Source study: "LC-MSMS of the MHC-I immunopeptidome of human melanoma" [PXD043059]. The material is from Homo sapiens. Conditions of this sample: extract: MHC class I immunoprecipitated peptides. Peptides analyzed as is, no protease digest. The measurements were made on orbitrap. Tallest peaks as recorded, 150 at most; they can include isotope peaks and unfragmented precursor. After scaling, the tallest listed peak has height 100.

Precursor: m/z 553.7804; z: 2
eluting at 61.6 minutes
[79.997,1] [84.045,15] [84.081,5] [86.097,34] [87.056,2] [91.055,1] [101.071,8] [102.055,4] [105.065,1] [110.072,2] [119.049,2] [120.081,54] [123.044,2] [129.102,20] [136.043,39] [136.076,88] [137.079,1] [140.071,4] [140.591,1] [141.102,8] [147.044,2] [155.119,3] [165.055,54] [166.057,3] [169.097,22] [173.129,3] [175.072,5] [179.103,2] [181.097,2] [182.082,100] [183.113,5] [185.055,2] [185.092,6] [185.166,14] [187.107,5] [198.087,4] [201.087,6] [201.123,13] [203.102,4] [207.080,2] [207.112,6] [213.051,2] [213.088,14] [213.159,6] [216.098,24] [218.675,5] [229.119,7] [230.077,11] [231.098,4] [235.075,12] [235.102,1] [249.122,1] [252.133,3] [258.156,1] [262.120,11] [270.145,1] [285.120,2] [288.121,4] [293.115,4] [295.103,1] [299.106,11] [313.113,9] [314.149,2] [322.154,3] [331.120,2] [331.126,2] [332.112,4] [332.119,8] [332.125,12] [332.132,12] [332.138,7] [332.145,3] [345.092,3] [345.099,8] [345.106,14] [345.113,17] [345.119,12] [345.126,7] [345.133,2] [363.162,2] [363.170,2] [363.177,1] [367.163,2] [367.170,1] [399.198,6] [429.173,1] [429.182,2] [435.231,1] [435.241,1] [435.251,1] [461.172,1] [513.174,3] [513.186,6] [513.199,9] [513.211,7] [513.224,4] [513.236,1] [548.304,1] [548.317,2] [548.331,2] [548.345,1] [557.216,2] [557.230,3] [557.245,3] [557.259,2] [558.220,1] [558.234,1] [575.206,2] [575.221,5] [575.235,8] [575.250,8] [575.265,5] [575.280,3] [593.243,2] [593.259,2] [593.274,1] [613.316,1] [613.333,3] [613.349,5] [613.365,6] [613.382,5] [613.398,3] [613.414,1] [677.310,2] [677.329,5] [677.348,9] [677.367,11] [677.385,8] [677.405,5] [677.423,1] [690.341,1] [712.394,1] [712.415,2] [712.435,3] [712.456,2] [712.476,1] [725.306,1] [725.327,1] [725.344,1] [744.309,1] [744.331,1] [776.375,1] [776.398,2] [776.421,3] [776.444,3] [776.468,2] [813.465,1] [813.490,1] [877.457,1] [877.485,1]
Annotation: y2 322.154 | y3 435.241 | y4 548.317 | y5 677.367 | y6 776.444 | y7 877.485 | b2 230.077 | b3 331.126 | y2-CH4SO 258.156 | y5-CH4SO 613.365 | y6-CH4SO 712.435 | b2-NH3 213.051 | b3-H2O 313.113 | E-H2O immonium 84.045 | L/I immonium 86.097 | N immonium 87.056 | E immonium 102.055
ID: DNTVELLRM(+15.99)
Assignment confidence: 55%
Other candidates: anything else - 45%
Observed mass: 1105.546 Da